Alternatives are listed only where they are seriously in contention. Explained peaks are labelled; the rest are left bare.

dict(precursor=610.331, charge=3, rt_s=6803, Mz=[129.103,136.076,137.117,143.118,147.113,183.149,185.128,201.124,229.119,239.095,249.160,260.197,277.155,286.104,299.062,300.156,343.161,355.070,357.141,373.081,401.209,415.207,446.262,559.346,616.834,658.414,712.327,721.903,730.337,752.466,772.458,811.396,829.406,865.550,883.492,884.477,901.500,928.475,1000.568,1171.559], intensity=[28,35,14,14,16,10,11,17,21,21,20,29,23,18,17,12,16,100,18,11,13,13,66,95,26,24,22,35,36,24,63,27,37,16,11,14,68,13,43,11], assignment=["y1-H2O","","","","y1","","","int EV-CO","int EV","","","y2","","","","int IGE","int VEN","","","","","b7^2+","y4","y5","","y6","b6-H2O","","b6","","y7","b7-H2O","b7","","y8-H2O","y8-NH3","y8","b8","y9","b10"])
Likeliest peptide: EKNTQEVVENVIGELK
Confidence in the match: near certain
Monoisotopic mass: 1827.9578 Da | Stretches of unproven order: E1-E6, G13-E14

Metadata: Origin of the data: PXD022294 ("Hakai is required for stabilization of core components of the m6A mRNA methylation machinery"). Sample: Drosophila melanogaster. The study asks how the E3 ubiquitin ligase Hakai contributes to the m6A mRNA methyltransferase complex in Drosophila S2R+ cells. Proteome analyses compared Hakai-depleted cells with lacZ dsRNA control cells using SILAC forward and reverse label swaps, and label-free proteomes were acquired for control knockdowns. Conditions of this sample: strain: S2R+; material: cells; silac mix: Hakai knockdown (heavy) vs lacZ control knockdown (light), forward. Enzyme: trypsin. Fragmentation: HCD; instrument: Q Exactive Plus.